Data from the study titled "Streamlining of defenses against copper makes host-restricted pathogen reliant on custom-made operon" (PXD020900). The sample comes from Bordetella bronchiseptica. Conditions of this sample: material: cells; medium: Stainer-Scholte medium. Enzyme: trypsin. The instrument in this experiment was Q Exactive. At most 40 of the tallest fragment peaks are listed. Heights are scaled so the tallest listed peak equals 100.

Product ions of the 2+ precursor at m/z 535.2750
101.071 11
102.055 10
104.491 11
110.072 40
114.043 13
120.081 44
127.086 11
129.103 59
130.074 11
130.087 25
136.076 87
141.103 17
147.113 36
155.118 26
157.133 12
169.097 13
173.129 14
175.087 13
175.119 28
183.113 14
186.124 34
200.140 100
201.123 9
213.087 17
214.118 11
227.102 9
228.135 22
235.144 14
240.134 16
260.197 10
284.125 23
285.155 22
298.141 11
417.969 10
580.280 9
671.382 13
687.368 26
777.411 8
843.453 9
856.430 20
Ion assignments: 175.12 y1 +R | 580.28 y5 | 856.43 y7 +YL | 214.12 b2 +NV | 186.12 a2 | 285.16 int LGN | 136.08 imm. Y
Possible peptides: {"NVYLGNYAR": "90%"}
Chemical formula: C48H72N14O14
Calculated mass: 1068.5352 Da
Bonds covered: 3 of 8
Protein match: Imelysin (L490_1494, A0ABR4RAR2)
Residues whose order the peaks leave open: N1-V2, Y3-L4, G5-A8